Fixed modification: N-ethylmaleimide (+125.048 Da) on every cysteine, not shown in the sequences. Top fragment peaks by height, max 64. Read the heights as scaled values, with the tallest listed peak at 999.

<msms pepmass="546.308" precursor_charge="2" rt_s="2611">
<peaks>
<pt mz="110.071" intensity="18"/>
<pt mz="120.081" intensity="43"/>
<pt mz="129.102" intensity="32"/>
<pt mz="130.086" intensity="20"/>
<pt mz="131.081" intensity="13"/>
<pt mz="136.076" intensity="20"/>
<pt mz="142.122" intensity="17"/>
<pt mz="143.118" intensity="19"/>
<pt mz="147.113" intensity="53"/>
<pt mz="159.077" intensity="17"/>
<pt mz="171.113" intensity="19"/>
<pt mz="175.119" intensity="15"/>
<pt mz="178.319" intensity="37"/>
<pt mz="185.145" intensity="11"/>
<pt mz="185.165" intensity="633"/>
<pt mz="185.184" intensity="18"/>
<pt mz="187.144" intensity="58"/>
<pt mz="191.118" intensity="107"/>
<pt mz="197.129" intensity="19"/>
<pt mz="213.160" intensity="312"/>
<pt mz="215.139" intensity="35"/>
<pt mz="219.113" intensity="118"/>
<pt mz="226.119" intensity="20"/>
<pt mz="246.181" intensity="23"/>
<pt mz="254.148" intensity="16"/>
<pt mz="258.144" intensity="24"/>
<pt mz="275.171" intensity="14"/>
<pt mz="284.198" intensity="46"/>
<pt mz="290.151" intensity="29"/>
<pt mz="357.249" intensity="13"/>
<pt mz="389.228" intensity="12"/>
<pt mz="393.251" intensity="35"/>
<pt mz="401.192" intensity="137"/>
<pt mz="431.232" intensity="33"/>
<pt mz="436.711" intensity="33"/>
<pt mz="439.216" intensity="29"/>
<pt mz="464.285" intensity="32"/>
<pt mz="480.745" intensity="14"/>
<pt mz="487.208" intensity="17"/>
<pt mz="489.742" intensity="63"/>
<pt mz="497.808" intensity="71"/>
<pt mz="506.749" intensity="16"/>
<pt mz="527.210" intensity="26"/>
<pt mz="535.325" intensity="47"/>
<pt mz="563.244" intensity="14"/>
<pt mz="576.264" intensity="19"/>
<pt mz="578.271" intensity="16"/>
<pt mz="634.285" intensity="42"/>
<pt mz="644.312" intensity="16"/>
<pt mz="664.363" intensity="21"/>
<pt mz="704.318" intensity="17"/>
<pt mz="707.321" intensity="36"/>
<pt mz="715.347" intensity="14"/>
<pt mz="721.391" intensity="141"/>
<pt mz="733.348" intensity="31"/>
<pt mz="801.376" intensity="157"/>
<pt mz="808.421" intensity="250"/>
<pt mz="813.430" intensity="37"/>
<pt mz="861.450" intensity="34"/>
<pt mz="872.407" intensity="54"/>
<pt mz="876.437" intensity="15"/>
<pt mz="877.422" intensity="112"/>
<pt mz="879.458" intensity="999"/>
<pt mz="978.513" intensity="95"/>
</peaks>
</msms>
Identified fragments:
147.113  y1
246.181  y2
393.251  y3
464.285  y4
535.325  y5
664.363  y6
721.391  y7
808.421  y8
879.458  y9
978.513  y10
213.160  b2
284.198  b3
129.102  y1-H2O
130.086  y1-NH3
861.450  y9-H2O
431.232  y9-H2O(2+)
185.165  a2
131.081  internal-AS-CO
143.118  internal-VA-CO
159.077  internal-AS
171.113  internal-VA
191.118  internal-AF-CO
219.113  internal-AF
258.144  internal-VAS
290.151  internal-AAF
120.081  F immonium
Sequences that fit: {"LVASGEAAFVK": "99%"}
Modifications: none
Formula: C50H82N12O15
Monoisotopic mass: 1090.6023 Da
Share of listed intensity explained: 71%
Backbone bonds with an ion: 10 of 10
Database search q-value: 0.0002
Precursor neutral mass: 1090.601 Da
Residues whose order the peaks leave open: none

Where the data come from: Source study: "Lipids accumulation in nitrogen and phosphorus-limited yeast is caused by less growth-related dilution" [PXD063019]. Species in the dataset: Yarrowia lipolytica and Rhodotorula toruloides. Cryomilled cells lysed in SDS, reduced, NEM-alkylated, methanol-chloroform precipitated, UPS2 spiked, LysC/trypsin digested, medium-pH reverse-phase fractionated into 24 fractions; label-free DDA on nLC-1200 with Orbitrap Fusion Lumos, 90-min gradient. Sample details: strain: IFO0880; material: cells; method: label-free data-dependent acquisition, Orbitrap Fusion Lumos. The proteins had been digested by trypsin. Spectra were acquired by HCD fragmentation.